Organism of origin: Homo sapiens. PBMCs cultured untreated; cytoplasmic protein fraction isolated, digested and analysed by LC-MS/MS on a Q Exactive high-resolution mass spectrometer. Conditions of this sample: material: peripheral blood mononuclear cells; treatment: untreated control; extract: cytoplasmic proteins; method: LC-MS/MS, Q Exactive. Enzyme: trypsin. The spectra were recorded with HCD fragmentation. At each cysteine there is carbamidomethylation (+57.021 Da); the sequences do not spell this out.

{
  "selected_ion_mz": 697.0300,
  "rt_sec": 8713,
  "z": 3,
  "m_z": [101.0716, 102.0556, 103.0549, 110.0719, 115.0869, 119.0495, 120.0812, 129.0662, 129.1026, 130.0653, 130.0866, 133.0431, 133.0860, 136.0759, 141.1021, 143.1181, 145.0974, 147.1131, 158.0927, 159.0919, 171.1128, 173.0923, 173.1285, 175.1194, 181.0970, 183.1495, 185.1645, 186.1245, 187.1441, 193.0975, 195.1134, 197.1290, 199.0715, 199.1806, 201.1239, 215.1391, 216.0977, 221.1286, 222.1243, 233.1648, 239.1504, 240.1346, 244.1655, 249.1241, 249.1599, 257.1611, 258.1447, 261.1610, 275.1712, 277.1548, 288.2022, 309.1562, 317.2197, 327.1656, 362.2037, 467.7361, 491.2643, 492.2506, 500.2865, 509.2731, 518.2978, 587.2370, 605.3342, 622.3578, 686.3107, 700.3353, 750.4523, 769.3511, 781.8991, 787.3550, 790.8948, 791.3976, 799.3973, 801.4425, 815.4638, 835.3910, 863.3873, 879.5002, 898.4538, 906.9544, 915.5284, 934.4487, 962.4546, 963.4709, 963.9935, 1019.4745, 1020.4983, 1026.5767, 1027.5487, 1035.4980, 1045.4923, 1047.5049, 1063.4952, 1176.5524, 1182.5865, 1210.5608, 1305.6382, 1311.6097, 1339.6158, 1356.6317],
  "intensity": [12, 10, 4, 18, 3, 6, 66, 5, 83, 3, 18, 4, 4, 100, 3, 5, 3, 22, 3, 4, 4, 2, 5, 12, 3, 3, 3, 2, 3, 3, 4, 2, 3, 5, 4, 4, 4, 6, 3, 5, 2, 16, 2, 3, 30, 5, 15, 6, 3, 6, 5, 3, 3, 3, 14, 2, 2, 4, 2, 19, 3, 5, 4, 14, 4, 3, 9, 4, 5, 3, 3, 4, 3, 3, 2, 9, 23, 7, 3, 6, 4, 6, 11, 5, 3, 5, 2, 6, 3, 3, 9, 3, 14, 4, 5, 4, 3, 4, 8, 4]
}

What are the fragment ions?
{"147.1131": "y1", "275.1712": "y2", "362.2037": "y3", "509.2731": "y4", "622.3578": "y5", "750.4523": "y6", "879.5002": "y7", "1026.5767": "y8", "906.9544": "y15++", "277.1548": "b2", "863.3873": "b7", "962.4546": "b8", "1063.4952": "b9", "1210.5608": "b10", "1339.6158": "b11", "790.8948": "b13++", "129.1026": "y1-H2O", "130.0866": "y1-NH3", "257.1611": "y2-H2O", "258.1447": "y2-NH3", "173.0923": "y3-NH3++", "491.2643": "y4-H2O", "492.2506": "y4-NH3", "605.3342": "y5-NH3", "898.4538": "y15-NH3++", "1045.4923": "b9-H2O", "781.8991": "b13-H2O++", "963.4709": "b16-NH3++", "249.1599": "a2", "835.3910": "a7", "1182.5865": "a10", "173.1285": "internal VT-CO", "201.1239": "internal VT", "216.0977": "internal SQ", "221.1286": "internal TF-CO", "233.1648": "internal IF-CO", "249.1241": "internal TF", "261.1610": "internal IF", "518.2978": "internal FEKI", "101.0716": "Imm-Q", "102.0556": "Imm-E", "120.0812": "Imm-F", "136.0759": "Imm-Y", "791.3976": "b13++ isotope"}

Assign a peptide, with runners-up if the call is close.
YLEDRGEVTFEKIFSQK (90%)

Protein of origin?
Beta-adrenergic receptor kinase 1 (GRK2, P25098), residues 46 to 62.

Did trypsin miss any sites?
Yes, 2; the enzyme did not cut after R5 and K12.

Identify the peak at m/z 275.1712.
Identity of m/z 275.1712: y2 - the last 2 residues (QK), charge 1+.